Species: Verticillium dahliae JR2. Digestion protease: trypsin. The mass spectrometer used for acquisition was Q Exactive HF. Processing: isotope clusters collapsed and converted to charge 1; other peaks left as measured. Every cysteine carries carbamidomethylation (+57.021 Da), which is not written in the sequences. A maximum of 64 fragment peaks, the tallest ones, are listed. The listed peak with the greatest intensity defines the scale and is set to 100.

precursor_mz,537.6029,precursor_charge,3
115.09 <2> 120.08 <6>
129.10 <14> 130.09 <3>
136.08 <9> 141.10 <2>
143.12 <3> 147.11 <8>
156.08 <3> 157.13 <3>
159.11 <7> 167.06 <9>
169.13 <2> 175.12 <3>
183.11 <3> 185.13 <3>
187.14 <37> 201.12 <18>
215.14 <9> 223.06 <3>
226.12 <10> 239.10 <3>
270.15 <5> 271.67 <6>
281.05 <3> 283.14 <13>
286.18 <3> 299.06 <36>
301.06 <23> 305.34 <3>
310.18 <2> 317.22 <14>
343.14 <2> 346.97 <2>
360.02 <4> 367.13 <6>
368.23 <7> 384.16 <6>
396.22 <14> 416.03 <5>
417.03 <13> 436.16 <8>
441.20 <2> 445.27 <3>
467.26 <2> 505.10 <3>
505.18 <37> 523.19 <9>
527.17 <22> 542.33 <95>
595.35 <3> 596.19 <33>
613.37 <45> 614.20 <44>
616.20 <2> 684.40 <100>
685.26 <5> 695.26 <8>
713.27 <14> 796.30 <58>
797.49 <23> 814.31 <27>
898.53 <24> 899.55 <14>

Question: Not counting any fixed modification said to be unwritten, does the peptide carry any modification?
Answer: Yes. On the peptide: deamidation on N2.

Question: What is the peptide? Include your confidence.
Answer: HN[+0.9840]GGCSVTIAAPQGLK, 95%

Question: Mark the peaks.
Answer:
684.40  y7
542.33  y5
796.30  b8-H2O
613.37  y6
614.20  b6
187.14  int(TI-CO)
596.19  b6-H2O
814.31  b8
898.53  y9
797.49  y8
527.17  b5
201.12  int(VT)
129.10  y1-H2O
713.27  b7
396.22  int(PQGL)
317.22  y3
283.14  int(PQG)
226.12  int(PQ)
215.14  int(TI)
695.26  b7-H2O
147.11  y1
159.11  y3++
367.13  b4
271.67  y5++
183.11  int(VT-H2O)
157.13  int(IA-CO)
130.09  y1-NH3
185.13  int(IA)
286.18  int(TIA)
445.27  y4

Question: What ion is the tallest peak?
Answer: The ion y7 accounts for m/z 684.40: the last 7 residues (AAPQGLK), charge 1+.